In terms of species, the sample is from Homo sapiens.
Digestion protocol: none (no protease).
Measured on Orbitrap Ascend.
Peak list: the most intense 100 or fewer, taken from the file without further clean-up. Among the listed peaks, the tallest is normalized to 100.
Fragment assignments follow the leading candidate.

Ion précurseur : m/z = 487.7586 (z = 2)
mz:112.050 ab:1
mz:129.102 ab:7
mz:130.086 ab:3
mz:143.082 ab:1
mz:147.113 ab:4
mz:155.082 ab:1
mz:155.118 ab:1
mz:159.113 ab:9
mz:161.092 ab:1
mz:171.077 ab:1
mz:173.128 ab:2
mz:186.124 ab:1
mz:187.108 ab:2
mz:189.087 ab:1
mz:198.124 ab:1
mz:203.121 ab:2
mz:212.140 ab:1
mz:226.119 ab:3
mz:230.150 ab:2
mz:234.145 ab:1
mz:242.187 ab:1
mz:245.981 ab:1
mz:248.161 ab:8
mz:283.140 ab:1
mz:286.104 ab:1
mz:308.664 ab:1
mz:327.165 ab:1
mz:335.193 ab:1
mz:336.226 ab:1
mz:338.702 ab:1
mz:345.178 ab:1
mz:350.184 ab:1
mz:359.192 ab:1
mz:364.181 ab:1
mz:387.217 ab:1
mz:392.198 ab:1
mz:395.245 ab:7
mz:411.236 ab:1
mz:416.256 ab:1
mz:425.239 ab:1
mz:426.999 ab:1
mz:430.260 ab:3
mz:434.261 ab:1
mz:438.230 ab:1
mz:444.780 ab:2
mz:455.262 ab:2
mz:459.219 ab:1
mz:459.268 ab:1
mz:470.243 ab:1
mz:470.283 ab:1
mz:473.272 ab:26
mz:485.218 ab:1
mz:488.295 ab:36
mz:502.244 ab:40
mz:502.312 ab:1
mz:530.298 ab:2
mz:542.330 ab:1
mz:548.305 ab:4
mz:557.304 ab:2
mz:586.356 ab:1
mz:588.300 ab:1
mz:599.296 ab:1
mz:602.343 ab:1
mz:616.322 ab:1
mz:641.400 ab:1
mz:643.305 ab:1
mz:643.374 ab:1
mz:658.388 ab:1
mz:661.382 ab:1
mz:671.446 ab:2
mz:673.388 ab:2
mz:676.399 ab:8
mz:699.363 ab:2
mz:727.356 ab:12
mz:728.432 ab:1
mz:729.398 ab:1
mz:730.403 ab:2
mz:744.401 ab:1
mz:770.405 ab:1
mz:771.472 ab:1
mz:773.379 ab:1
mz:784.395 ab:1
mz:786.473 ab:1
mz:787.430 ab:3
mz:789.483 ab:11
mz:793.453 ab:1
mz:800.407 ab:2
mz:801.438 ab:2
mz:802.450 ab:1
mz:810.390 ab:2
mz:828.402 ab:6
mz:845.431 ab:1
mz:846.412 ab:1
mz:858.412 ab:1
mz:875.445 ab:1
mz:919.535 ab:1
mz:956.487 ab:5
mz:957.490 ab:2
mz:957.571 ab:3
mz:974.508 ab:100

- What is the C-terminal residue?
  K = lysine.

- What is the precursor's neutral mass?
  The m/z less the proton mass (1.00728), all multiplied by 2, is 973.503 Da.

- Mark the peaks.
  147.11,y1 +K
248.16,y2 +T
473.27,y4 +PQ
588.30,y5 +D
744.40,y6 +R
875.45,y7 +M
387.22,b3 +VMR
502.24,b4 +D
599.30,b5 +P
727.36,b6 +Q
364.18,b6^2+
828.40,b7 +T
129.10,y1-18
130.09,y1-17
230.15,y2-18
359.19,y3-17
455.26,y4-18
858.41,y7-17
485.22,b4-17
810.39,b7-18
203.12,a2
699.36,a6
800.41,a7
974.51,parent
327.17,int(PQT)

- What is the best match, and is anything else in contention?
  VMRDPQTK (99%)
Another precursor seems to contribute: SVIKNVSTK/2 at m/z 488.30, with b2 187.11, y3 335.19, y4 434.26, b5 542.33, y5 548.31, b6 641.40, y6 676.40, b7 728.43, y7 789.48